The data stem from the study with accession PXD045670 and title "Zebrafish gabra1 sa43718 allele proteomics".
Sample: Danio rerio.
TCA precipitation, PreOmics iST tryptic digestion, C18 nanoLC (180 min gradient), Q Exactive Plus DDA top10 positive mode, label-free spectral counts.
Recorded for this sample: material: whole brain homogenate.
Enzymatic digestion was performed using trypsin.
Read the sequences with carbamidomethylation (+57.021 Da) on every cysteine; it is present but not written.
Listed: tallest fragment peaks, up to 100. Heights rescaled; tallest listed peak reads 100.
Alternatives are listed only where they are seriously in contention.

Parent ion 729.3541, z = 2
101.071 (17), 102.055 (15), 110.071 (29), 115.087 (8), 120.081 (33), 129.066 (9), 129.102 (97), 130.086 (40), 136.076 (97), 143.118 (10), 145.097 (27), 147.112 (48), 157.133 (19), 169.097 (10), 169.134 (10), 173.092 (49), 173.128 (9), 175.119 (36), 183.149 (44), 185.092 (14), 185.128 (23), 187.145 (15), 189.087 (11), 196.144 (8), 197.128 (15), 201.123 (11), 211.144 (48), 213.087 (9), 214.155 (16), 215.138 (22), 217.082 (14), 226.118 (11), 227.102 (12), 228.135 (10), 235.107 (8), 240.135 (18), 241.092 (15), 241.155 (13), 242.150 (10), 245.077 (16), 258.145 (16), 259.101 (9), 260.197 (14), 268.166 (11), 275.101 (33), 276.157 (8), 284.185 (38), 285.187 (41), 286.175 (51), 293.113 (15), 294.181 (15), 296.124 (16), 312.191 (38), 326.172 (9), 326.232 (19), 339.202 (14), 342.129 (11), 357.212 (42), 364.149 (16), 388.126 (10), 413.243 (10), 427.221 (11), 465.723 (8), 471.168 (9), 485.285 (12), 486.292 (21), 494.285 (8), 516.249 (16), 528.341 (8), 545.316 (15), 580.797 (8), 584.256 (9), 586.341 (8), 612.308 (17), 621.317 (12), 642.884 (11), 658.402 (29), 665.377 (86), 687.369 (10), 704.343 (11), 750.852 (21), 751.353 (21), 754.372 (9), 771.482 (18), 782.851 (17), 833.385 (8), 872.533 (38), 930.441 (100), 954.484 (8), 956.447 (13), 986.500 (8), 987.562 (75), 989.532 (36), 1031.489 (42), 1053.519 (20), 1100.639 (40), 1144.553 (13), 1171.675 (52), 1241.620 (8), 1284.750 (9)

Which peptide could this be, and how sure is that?
DTPLTPEDELAEK
Confidence in the match: 99%
Close rivals: none close

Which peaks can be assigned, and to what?
102.06 E immonium | 129.10 y_1-H2O | 130.09 y_1-NH3 | 147.11 y_1 | 189.09 a_2 | 217.08 b_2 | 258.15 y_2-H2O | 276.16 y_2 | 296.12 b_3-H2O | 427.22 b_4 | 465.72 y_8 2+ | 516.25 y_9 2+ | 612.31 y_11-H2O 2+ | 621.32 y_11 2+ | 704.34 y_6 | 754.37 b_7 | 833.39 y_7 | 930.44 y_8 | 1031.49 y_9 | 1241.62 y_11
Probable second peptide in the scan: TAIAIDTIINQKR, charge 2, m/z 728.93; its peaks: 173.09 b_2 | 175.12 y_1 | 286.18 b_3 | 357.21 b_4 | 545.32 y_4 | 658.40 y_5 | 771.48 y_6 | 872.53 y_7 | 987.56 y_8 | 1100.64 y_9 | 1171.68 y_10